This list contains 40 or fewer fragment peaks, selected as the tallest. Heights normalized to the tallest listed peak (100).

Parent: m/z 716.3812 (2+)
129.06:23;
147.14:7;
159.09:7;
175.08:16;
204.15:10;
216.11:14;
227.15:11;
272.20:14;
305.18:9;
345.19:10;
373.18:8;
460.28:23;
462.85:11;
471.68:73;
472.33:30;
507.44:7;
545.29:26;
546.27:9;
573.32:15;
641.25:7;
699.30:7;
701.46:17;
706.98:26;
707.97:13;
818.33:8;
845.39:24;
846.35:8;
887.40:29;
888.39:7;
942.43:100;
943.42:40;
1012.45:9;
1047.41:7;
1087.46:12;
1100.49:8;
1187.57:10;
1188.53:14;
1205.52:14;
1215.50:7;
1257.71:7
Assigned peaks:
175.08  y1
216.11  a2
227.15  b2-NH3
345.19  y3
545.29  y5
546.27  y5 M+1
701.46  b7
818.33  y8
887.40  b9
888.39  b9 M+1
1087.46  b11
1188.53  y12
1257.71  b13
Call: SRLASVSADAEVAR
Conf.: probable
Close rivals: n/a
Mods: none
Theoretical neutral mass: 1430.7478 Da
Precursor mass error: +0.1 ppm
Share of listed intensity explained: 26%
Observed mass: 1430.748 Da
Stretches of unproven order: S1-R2, L3-V6, A8-D9, A10-E11, V12-A13

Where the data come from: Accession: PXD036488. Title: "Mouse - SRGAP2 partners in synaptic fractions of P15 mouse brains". Material from Mus musculus was analysed. Sample details: strain: Swiss; material: brain synaptic membrane fraction; time: postnatal day 15; extract: co-immunoprecipitation, on-bead tryptic digest. Digest: trypsin. Mass spectrometer Orbitrap Fusion, fragmentation HCD. Fragments were measured at unit resolution, so match them within 0.5 m/z.